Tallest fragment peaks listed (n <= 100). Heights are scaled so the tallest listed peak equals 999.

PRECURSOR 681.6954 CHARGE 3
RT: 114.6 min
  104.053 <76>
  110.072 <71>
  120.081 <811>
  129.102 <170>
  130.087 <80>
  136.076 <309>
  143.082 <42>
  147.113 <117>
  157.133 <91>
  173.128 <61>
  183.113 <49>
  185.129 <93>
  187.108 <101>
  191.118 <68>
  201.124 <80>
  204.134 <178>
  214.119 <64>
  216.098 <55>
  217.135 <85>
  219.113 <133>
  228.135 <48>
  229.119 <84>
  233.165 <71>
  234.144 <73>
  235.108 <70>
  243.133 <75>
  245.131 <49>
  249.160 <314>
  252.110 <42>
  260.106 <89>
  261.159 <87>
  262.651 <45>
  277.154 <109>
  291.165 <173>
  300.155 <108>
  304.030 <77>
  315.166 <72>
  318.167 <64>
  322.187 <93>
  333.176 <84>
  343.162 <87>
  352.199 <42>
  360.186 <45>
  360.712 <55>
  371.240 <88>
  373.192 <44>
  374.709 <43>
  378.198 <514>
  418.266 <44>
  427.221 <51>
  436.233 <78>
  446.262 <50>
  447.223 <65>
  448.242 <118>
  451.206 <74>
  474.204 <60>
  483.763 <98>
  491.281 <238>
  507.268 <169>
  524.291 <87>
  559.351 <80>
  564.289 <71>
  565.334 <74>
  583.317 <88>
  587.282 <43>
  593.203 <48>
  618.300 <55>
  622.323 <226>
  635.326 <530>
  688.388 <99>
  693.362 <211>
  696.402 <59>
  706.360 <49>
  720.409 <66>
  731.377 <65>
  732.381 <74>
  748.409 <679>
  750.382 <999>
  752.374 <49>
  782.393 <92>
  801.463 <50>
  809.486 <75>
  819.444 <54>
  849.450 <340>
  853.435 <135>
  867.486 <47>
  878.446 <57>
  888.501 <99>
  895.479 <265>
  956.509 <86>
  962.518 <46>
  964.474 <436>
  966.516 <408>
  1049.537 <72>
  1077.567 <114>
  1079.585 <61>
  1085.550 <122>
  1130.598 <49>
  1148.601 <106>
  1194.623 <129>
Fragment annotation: 147.113: y(1) +K, 234.144: y(2) +S, 291.165: y(3) +G, 378.198: y(4) +S, 491.281: y(5) +I, 622.323: y(6) +M, 693.362: y(7) +A, 750.382: y(8) +G, 849.450: y(9) +V, 964.474: y(10) +D, 1077.567: y(11) +L, 1148.601: y(12) +A, 185.129: b(2) +AL, 322.187: b(3) +H, 436.233: b(4) +N, 507.268: b(5) +A, 635.326: b(6) +Q, 318.167: b(6)++, 748.409: b(7) +I, 374.709: b(7)++, 895.479: b(8) +F, 448.242: b(8)++, 966.516: b(9) +A, 483.763: b(9)++, 1194.623: b(11) +LD, 129.102: y(1)-H2O, 130.087: y(1)-NH3, 360.186: y(4)-H2O, 1130.598: y(12)-H2O, 245.131: b(5)-H2O++, 618.300: b(6)-NH3, 731.377: b(7)-NH3, 878.446: b(8)-NH3, 157.133: a(2), 867.486: a(8), 173.128: internal IS-CO, 183.113: internal IS-H2O, 191.118: internal FA-CO, 201.124: internal IS, 219.113: internal FA, 228.135: internal VGA, 229.119: internal LD, 233.165: internal IF-CO, 252.110: internal HN, 260.106: internal GAM, 261.159: internal IF, 300.155: internal ALD, 343.162: internal DVGA, 373.192: internal GAMI, 447.223: internal FALD, 451.206: internal HNAQ, 104.053: imm M, 110.072: imm H, 120.081: imm F
Call: ALHNAQIFALDVGAMISGSK
Conf.: 99%
Molecular formula: C90H147N25O27S | Mass error: +1.2 ppm | Taxon: Helicobacter cinaedi | Residues whose order the peaks leave open: A1-L2
Likely co-fragmented peptide: LYEYDIFTLGK, 2+, precursor 681.35. Ions: 204.134: y(2), 277.154: b(2), 418.266: y(4), 565.334: y(5), 956.509: y(8), 1085.550: y(9)

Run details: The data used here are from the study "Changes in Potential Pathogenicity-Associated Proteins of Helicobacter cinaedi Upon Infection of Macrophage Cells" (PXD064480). Source organism: Helicobacter cinaedi CCUG 18818 = ATCC BAA-847. Conditions of this sample: strain: ATCC BAA-847. Protein cleavage by trypsin. Tandem mass spectra were obtained on Q Exactive HF.